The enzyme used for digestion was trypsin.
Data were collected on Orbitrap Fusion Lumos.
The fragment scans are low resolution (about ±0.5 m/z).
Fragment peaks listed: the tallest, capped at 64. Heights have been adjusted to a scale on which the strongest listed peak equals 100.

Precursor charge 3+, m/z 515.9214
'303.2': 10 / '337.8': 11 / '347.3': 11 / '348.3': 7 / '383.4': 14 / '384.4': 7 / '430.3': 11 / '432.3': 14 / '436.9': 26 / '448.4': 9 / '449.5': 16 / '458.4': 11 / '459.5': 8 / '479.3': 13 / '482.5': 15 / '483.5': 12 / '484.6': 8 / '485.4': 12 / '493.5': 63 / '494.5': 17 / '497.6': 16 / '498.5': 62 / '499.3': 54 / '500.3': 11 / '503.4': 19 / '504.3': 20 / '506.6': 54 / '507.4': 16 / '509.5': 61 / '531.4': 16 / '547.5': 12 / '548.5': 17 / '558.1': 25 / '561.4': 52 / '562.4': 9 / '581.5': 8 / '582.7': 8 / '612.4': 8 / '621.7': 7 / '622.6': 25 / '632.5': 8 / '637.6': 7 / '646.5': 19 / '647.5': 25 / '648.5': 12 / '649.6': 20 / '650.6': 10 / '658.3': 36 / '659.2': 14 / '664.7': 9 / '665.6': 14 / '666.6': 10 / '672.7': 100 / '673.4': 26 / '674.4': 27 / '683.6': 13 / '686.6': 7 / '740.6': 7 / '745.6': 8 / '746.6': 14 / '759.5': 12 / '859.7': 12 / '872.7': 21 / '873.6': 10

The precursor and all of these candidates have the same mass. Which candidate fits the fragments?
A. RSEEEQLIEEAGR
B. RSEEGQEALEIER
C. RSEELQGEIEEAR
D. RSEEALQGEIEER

The answer is A. The b and y ion matches total 14 for A, 7 for B, 4 for C and 5 for D.

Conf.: 98%
Assigned peaks:
303.2 → y3
337.8 → y6^2
432.3 → y4
436.9 → b7^2
458.4 → y8^2
493.5 → b8^2
558.1 → b9^2
561.4 → y5
562.4 → y5+i
622.6 → b10^2
658.3 → b11^2
674.4 → y6
759.5 → b6